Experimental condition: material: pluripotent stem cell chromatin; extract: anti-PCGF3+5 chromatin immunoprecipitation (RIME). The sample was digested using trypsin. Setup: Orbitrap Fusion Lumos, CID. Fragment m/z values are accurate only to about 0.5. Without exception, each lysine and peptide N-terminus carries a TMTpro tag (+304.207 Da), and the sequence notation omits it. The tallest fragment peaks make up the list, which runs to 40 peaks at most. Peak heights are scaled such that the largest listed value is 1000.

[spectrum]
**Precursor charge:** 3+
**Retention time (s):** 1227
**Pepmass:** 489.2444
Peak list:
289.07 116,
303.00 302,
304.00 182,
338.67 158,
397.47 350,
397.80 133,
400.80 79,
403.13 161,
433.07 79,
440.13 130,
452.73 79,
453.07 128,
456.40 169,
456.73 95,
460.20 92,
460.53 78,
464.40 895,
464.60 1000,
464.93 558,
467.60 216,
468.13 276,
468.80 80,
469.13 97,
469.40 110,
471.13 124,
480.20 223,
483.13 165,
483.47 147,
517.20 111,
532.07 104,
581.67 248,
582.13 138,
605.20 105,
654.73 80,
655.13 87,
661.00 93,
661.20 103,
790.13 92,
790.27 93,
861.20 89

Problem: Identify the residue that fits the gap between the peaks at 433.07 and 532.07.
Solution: The match is valine (V): gap 99.00, residue mass 99.07.

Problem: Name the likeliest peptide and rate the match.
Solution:
1) YHAEEVEER (very high)

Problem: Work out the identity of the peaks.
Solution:
| m/z | ion |
|---|---|
| 303.00 | b2 2+ |
| 468.13 | b1 |
| 581.67 | b7 2+ |
| 467.60 | b5 2+ |
| 483.13 | precursor-H2O 3+ |
| 403.13 | b4 2+ |
| 338.67 | b3 2+ |
| 440.13 | a1 |
| 517.20 | b6 2+ |
| 605.20 | b2 |
| 532.07 | y4 |
| 661.20 | y5 |
| 790.27 | y6 |
| 861.20 | y7 |
| 433.07 | y3 |

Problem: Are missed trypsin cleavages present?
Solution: The peptide contains none.

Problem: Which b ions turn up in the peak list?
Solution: b1, b2, b3, b4, b5, b6 and b7.

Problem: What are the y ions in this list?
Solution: y3, y4, y5, y6 and y7.